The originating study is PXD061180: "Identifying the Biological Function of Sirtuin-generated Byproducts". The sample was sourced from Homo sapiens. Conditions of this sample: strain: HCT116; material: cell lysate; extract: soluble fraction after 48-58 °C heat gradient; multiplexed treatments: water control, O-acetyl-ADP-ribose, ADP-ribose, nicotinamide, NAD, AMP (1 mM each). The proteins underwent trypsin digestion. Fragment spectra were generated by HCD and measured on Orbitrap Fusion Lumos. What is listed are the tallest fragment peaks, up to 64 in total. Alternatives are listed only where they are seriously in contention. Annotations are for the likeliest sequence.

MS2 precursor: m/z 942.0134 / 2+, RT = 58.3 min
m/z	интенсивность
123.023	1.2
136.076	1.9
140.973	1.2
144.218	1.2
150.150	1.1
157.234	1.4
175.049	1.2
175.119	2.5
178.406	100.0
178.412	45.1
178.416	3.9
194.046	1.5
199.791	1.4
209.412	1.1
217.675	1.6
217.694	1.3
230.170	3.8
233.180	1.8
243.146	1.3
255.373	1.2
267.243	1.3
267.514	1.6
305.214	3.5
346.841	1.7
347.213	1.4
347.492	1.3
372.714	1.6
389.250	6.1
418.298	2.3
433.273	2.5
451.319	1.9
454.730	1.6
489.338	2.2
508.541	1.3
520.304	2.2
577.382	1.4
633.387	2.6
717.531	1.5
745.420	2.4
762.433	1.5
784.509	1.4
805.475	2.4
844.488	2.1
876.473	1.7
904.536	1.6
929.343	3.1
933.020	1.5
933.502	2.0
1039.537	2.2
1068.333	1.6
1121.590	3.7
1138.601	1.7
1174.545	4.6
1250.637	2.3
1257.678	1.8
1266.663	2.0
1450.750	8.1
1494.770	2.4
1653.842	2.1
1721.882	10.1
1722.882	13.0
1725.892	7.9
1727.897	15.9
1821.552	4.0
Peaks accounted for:
ion	m/z
y1 +R	175.119
y3 +IT	389.250
y6 +QID	745.420
y7 +V	844.488
y9 +NY	1121.590
y10 +E	1250.637
y12 +SI	1450.750
b1 +(+304.21)-Q	433.273
b2 +S	520.304
b3 +I	633.387
b4 +E	762.433
b5 +N	876.473
b6 +Y	1039.537
b7 +V	1138.601
b8 +Q	1266.663
b10 +ID	1494.770
p-NH3++	933.502
Imm-Y	136.076
intact tag	305.214
Rank 1: (+304.21)-QSIENYVQIDITR
Est. probability: 99%
Elemental formula: C76[13C]7H136N20[15N]2O27; Theoretical neutral mass: 1882.0121 Da; Precursor error: +0.1 ppm; Matched intensity: 17%; Bond coverage: 10 of 12; Protein match: Nck-associated protein 1 (NCKAP1, Q9Y2A7); Residues: 751-763; Termini: one end was not made by the enzyme